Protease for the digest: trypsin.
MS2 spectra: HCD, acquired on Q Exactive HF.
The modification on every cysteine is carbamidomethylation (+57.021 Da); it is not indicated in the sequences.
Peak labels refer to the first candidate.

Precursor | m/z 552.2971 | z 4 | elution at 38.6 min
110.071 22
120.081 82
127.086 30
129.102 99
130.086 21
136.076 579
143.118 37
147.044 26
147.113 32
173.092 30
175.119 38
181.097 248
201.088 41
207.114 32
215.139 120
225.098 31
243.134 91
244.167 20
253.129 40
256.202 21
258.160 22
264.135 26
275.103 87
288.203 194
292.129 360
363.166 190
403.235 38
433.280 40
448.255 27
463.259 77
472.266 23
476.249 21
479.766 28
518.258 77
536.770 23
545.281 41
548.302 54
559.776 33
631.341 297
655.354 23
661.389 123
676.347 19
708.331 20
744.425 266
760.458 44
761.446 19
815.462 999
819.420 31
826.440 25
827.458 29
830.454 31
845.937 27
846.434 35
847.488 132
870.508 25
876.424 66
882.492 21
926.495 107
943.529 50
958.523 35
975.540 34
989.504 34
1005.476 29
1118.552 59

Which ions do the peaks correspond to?
847.488 y8, 661.389 y6, 215.139 a2, 129.102 y1-H2O, 243.134 b2, 1118.552 b11, 548.302 y5, 760.458 y7, 433.280 y4, 958.523 y9-NH3, 975.540 y9, 559.776 b11²⁺, 147.113 y1, 830.454 y8-NH3, 479.766 y9-NH3²⁺, 655.354 y19³⁺, 110.071 imm. H, 130.086 y1-NH3, 882.492 y17²⁺

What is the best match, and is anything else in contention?
LEAELGAHEPAIQSVLDTGKK
Chance of being right: 0.99

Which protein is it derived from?
Spectrin alpha chain, non-erythrocytic 1 (F2P81_016416, A0A6A4SL42), residues 1885 to 1905; the same sequence is also encoded elsewhere (other genes: 2).

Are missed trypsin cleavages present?
Yes: after K20 (1 in all).